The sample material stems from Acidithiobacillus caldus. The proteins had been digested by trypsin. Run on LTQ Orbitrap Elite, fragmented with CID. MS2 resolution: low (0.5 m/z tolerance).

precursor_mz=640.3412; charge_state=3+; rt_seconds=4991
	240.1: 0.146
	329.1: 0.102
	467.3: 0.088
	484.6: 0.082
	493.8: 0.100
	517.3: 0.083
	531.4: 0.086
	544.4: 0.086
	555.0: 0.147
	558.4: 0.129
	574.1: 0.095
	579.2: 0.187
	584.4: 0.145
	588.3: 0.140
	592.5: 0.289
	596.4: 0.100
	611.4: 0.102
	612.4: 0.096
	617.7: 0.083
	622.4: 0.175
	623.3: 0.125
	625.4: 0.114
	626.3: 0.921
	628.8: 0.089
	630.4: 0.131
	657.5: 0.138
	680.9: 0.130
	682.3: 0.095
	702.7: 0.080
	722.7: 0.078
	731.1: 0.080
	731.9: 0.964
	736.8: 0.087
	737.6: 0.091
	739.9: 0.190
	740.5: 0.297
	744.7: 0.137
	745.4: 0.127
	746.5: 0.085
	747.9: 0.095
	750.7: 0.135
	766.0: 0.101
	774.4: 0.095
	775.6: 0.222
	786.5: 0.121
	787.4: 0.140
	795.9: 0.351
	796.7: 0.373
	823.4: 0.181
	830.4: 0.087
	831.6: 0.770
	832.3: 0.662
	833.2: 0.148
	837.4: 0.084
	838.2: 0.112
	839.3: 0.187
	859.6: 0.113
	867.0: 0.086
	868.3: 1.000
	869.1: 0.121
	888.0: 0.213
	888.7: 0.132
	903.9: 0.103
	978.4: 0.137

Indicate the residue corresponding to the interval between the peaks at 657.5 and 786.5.
The gap comes to 129.0. The residue that fits is glutamate (E), residue mass 129.0.

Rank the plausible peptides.
[Carbamyl]-TLAEGERVSFEVTRGPK, 85%

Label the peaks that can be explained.
* 240.1 = b2-H2O
* 329.1 = b3
* 467.3 = y8²⁺
* 493.8 = b9²⁺
* 558.4 = y5
* 626.3 = b6-H2O
* 657.5 = y6
* 702.7 = y12²⁺
* 786.5 = y7
* 795.9 = y14²⁺
* 831.6 = y15²⁺
* 888.0 = y16²⁺